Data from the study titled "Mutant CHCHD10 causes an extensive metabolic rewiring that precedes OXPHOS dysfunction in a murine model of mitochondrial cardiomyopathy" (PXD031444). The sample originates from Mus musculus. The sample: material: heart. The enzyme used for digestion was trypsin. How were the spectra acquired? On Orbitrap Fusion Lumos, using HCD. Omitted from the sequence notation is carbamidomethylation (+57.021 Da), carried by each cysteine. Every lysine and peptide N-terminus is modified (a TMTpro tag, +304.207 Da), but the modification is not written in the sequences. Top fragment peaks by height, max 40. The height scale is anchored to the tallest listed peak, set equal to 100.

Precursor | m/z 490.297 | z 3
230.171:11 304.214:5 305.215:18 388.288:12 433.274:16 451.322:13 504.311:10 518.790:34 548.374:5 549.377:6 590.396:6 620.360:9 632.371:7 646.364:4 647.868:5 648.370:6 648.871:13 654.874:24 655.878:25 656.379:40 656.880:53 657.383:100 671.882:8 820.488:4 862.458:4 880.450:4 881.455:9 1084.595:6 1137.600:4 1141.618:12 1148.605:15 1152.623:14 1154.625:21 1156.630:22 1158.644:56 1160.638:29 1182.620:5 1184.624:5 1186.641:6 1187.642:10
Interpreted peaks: y1 +K = 451.322, y2++ +R = 304.214, b1 +Q = 433.274, b2 +A = 504.311, b3 +Q = 632.371, b5 +TE = 862.458, y2-NH3 = 590.396, y4-NH3 = 820.488, tag ion = 305.215
Likeliest peptide: QAQTERK [90%]
Modifications: only the fixed ones
Elemental formula: C50[13C]14H111N15[15N]4O19
Calculated mass: 1467.8655 Da
Share of listed intensity explained: 13%
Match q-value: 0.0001
Observed mass: 1467.869 Da
Stretches of unproven order: T4-E5